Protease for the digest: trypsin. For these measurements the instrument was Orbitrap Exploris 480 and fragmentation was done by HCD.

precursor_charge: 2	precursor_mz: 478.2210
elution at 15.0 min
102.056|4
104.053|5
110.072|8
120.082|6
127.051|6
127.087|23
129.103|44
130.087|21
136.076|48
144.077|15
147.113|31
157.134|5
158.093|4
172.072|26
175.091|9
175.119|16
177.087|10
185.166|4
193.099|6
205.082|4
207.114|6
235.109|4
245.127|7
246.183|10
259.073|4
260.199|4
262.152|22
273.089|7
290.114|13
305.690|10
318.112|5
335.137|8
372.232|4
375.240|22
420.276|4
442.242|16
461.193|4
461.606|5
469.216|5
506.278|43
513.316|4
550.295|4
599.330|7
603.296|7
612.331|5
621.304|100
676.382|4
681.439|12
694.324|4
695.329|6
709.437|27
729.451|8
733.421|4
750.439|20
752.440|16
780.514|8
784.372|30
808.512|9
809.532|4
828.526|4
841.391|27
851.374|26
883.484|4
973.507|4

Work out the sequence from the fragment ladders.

Precursor at m/z 478.2210 and 2+, hence neutral mass 954.427 Da.

y ions: C-terminus first, starting mass water plus a proton (19.018):
y1 175.119: +156.101 = R
y2 262.152: +87.033 = S
y3 375.240: +113.088 = L/I
y4 506.278: +131.038 = M
y5 621.304: +115.026 = D
y6 784.372: +163.068 = Y
y7 841.391: +57.019 = G
The whole peptide (MH+) lies 114.04 above the last y ion, matching N

b ladder, read from the N-terminal end, beginning with a proton (1.007):
b2 172.072: +171.065 = maybe G + N; order not shown
b3 335.137: +163.065 = Y

The sequence assigned to this spectrum is NGYDMISR, and its computed mass is 954.423 Da. These steps cannot tell L from I.

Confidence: confident
Ions assigned:
* 621.304 = y5
* 136.076 = Y immonium
* 506.278 = y4
* 784.372 = y6
* 841.391 = y7
* 172.072 = b2
* 262.152 = y2
* 375.240 = y3
* 175.119 = y1
* 144.077 = a2
* 335.137 = b3
* 603.296 = y5-H2O
* 245.127 = y2-NH3
* 104.053 = M immonium
* 469.216 = prec-H2O(2+)
* 318.112 = b3-NH3
* 158.093 = y1-NH3